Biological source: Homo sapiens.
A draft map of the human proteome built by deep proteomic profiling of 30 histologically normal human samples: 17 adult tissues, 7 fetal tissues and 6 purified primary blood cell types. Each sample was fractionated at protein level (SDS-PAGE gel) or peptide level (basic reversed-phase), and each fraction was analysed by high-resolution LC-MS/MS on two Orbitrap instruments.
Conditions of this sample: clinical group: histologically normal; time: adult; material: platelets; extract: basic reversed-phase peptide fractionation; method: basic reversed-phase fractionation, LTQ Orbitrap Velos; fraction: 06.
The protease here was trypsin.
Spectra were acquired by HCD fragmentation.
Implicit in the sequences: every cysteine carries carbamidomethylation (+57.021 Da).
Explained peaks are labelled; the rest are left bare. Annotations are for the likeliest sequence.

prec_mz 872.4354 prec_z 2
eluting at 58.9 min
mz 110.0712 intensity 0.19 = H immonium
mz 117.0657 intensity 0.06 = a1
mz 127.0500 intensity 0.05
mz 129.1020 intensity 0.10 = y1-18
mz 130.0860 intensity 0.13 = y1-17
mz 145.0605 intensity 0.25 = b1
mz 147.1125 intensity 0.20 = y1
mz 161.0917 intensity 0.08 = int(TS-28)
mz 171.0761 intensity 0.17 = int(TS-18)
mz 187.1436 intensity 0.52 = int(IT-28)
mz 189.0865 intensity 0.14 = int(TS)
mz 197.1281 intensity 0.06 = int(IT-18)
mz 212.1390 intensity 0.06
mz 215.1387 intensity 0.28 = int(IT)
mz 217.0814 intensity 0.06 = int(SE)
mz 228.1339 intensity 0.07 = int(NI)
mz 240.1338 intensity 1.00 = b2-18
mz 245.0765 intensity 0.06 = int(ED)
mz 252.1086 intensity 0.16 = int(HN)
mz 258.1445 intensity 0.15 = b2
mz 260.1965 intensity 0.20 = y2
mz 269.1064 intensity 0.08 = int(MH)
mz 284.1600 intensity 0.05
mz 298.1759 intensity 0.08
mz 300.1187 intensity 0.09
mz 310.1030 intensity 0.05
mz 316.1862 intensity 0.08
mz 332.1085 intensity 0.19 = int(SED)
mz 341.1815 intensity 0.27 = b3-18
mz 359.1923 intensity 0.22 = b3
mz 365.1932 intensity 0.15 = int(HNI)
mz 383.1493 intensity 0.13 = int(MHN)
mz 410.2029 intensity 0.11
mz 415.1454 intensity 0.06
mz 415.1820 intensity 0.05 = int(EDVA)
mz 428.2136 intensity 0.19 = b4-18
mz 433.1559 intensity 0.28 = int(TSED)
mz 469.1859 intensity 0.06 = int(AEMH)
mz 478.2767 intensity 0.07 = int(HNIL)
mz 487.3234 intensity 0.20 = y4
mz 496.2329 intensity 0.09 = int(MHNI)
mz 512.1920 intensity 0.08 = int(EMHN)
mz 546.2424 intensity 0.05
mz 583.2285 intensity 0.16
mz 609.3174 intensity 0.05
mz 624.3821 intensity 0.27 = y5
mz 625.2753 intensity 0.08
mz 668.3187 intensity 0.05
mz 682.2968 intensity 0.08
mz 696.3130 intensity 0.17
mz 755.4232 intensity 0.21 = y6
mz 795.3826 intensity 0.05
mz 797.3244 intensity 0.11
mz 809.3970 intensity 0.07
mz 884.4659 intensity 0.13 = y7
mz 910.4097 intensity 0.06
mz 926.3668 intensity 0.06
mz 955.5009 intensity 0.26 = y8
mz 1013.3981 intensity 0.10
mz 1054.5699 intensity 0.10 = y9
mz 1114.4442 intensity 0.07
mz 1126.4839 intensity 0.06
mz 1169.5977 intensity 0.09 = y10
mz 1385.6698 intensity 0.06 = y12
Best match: (carb)-TITSEDVAEMHNILK
Chance of being right: 99%
Mods: carbamylation on the N-terminus
Molecular formula: C73H122N20O27S
Explained intensity: 79%
Cleavages seen: 12 of 14
Protein: Phosphatidylinositol 5-phosphate 4-kinase type-2 alpha (PIP4K2A, P48426)
Residues: 146-160